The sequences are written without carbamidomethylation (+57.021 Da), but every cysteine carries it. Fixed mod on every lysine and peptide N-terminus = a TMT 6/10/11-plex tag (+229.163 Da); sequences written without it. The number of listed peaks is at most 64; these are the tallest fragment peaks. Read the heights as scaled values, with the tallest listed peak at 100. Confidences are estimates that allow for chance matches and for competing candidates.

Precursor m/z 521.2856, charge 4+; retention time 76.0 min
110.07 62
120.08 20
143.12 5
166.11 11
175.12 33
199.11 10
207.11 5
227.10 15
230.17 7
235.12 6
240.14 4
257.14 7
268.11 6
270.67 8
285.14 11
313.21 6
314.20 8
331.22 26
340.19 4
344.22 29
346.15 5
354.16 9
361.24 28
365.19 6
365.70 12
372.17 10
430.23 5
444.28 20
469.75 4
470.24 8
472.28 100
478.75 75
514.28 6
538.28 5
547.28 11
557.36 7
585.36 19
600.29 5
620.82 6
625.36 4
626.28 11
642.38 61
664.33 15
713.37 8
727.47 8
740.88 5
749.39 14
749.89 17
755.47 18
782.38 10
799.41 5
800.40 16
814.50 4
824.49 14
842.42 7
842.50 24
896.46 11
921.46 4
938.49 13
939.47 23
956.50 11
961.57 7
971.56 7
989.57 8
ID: NQIGLSFHPELNGDRR
How sure: 0.99
Modified residues: only the fixed ones
Molecular formula: C87[13C]4H145N28[15N]O27
Theoretical neutral mass: 2081.0969 Da
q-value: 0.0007
Source protein: Pyridoxal 5'-phosphate synthase subunit PdxT (pdxT, B8FZR4)
Residues whose order the peaks leave open: L11-D14
Peak identities: 110.07 imm. H, 120.08 imm. F, 166.11 y2²⁺, 175.12 y1, 199.11 int. PE-CO, 227.10 int. PE, 230.17 cleaved tag, 235.12 int. HP, 257.14 int. FH-CO, 285.14 int. FH, 313.21 y2-H2O, 314.20 y2-NH3, 331.22 y2, 340.19 int. PEL, 344.22 b1, 354.16 int. SFH-H2O, 365.19 y9³⁺, 365.70 y6²⁺, 372.17 int. SFH, 430.23 y7²⁺, 444.28 a2, 469.75 y8-H2O²⁺, 470.24 y8-NH3²⁺, 472.28 b2, 478.75 y8²⁺, 538.28 y9-H2O²⁺, 547.28 y9²⁺, 557.36 a3, 585.36 b3, 600.29 y5-NH3, 620.82 y10²⁺, 625.36 b4-NH3, 626.28 int. PELNGD, 642.38 b4, 664.33 y11²⁺, 713.37 y6-NH3, 727.47 a5, 740.88 y13-NH3²⁺, 749.39 y13²⁺, 749.89 y13²⁺ 13C, 755.47 b5, 814.50 a6, 824.49 b6-H2O, 842.42 y7-NH3, 842.50 b6, 938.49 y8-H2O, 939.47 y8-NH3, 956.50 y8, 961.57 a7, 971.56 b7-H2O, 989.57 b7

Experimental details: Sample organism: Desulfitobacterium hafniense DCB-2. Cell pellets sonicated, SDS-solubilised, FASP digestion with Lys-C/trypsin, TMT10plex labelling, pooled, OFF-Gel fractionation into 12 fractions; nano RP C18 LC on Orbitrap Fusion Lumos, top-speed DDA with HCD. Sample conditions: strain: DCB-2; material: cells; extract: OFF-Gel peptide fraction; fraction: 10. enzyme=trypsin. The mass spectrometer used was Orbitrap Fusion Lumos, with HCD as the fragmentation method.